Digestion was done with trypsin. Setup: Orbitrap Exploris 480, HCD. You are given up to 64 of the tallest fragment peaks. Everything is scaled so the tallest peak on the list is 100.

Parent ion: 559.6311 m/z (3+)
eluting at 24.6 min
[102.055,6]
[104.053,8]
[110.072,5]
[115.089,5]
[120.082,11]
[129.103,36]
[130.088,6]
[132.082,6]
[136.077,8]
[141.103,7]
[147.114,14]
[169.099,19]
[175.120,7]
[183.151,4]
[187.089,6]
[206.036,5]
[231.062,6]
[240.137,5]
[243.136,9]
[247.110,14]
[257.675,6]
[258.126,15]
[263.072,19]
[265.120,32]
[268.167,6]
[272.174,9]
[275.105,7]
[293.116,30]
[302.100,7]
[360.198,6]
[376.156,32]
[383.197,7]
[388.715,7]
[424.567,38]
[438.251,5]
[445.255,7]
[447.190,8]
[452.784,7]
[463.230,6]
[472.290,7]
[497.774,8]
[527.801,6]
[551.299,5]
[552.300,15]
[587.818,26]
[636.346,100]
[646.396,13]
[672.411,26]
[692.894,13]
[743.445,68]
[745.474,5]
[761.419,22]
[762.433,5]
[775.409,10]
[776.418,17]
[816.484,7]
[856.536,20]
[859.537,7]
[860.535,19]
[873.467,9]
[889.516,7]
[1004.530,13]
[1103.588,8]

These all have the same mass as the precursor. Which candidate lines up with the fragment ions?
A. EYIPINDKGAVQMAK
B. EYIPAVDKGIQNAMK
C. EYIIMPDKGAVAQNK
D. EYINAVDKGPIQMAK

B; EYIPAVDKGIQNAMK. b and y ions matched: 5 for A, 10 for B, 4 for C and 4 for D.

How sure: high, 99%
Assigned peaks: a1 102.06, M immonium 104.05, y1-H2O 129.10, y1-NH3 130.09, Y immonium 136.08, y1 147.11, a2 265.12, int. PAV 268.17, b2-H2O 275.11, b2 293.12, int. PAVD 383.20, y12+++ 424.57, y8++ 445.26, y4 463.23, y10++ 552.30, y11++ 587.82, y12++ 636.35, y13++ 692.89, y8 889.52, y9 1004.53, y10 1103.59